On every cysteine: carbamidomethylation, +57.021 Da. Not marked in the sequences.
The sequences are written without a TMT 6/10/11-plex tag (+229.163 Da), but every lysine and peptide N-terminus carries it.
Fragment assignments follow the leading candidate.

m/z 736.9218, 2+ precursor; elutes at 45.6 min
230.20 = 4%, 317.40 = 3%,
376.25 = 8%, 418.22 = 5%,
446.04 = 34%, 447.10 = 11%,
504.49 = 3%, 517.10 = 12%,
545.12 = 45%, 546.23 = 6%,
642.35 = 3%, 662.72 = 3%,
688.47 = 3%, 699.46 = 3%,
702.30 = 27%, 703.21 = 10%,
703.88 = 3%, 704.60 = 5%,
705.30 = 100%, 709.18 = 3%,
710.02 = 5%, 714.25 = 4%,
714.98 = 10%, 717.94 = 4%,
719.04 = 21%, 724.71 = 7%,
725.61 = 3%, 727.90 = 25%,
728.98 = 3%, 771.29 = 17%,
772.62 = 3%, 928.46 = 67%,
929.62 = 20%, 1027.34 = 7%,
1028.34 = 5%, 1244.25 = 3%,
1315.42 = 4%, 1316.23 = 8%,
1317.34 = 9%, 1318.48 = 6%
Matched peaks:
376.25  y1
702.30  y4
928.46  y6
1027.34  y7
446.04  b2
545.12  b3
642.35  b4
771.29  b5
418.22  a2
517.10  a3
727.90  parent-H2O^2
447.10  b2+i
546.23  b3+i
703.21  y4+i
929.62  y6+i
1028.34  y7+i
Leading candidate: SEVPEPTQK
P(correct): 99%
Calculated monoisotopic mass: 1471.8288 Da; Share of listed intensity explained: 58%; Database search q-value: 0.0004; Neutral mass: 1471.829 Da

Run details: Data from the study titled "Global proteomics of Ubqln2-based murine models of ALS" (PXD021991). Species in the dataset: Homo sapiens and Mus musculus. Recorded for this sample: material: hippocampus; tmt channels: Ubqln2 knockout and wild type littermates mixed; method: TMT10-plex SPS-MS3, Orbitrap Fusion; fraction: 9. Proteins were proteolysed with trypsin. The data were collected using CID fragmentation. Expect fragment mass errors of up to 0.5 m/z.